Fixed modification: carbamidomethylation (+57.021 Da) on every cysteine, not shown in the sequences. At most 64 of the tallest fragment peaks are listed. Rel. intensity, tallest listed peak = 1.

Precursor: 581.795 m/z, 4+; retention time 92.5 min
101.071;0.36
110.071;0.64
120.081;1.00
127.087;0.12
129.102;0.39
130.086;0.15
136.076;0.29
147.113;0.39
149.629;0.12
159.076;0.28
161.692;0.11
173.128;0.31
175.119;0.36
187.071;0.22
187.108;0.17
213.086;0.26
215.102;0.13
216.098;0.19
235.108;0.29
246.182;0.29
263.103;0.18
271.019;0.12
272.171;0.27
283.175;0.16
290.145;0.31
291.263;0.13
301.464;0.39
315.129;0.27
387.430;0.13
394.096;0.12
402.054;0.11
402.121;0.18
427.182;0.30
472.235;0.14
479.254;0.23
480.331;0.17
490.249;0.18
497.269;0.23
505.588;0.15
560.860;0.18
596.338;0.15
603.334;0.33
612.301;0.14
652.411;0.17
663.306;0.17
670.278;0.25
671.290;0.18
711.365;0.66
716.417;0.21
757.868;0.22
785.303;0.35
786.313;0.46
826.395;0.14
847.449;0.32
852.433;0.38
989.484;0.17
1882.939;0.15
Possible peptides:
- GPKVDVDVPDVDVHGPDWHLK	high, 90%
Bonds covered: 8 of 20
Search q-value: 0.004
Neutral mass: 2323.151 Da
Residues the ladder does not order: G1-K3, V4-D5, P9-V13, G15-L20
Matched peaks: [(110.071, "imm H"), (127.087, "a2"), (129.102, "y1-H2O"), (130.086, "y1-NH3"), (147.113, "y1"), (283.175, "b3"), (427.182, "DVPD internal"), (479.254, "b5-H2O"), (497.269, "b5"), (505.588, "y13^3"), (596.338, "b6"), (663.306, "PDVDVH internal"), (711.365, "b7"), (757.868, "y13^2"), (852.433, "y7"), (989.484, "y8")]

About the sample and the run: The sample derives from Sus scrofa domesticus. Enzymatic digestion was performed using trypsin. Acquired on Q Exactive HF with HCD.